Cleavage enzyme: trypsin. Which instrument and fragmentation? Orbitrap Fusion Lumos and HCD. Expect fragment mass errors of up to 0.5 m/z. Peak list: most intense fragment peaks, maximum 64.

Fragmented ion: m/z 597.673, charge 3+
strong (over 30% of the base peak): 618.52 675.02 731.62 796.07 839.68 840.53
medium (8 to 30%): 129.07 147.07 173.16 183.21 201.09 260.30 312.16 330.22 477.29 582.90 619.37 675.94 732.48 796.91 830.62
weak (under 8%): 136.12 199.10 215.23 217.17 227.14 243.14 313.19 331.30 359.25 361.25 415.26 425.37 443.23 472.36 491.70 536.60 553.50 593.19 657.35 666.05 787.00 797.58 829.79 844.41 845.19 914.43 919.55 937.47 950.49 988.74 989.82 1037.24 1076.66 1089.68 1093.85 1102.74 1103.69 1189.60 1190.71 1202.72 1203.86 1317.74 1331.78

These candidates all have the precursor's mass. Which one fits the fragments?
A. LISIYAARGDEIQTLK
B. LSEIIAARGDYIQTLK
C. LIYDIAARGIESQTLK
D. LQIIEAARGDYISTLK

B.

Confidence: 0.99
Annotation: [(129.07, "y1-H2O"), (136.12, "immonium Y"), (147.07, "y1"), (173.16, "a2"), (183.21, "b2-H2O"), (201.09, "b2"), (243.14, "y2-NH3"), (260.30, "y2"), (312.16, "b3-H2O"), (330.22, "b3"), (361.25, "y3"), (415.26, "a4"), (425.37, "b4-H2O"), (443.23, "b4"), (472.36, "y4-NH3"), (582.90, "y10²⁺"), (618.52, "y11²⁺"), (666.05, "y12-H2O²⁺"), (675.02, "y12²⁺"), (731.62, "y13²⁺"), (787.00, "y14-H2O²⁺"), (796.07, "y14²⁺"), (830.62, "y15-H2O²⁺"), (839.68, "y15²⁺"), (937.47, "y8"), (1189.60, "b11")]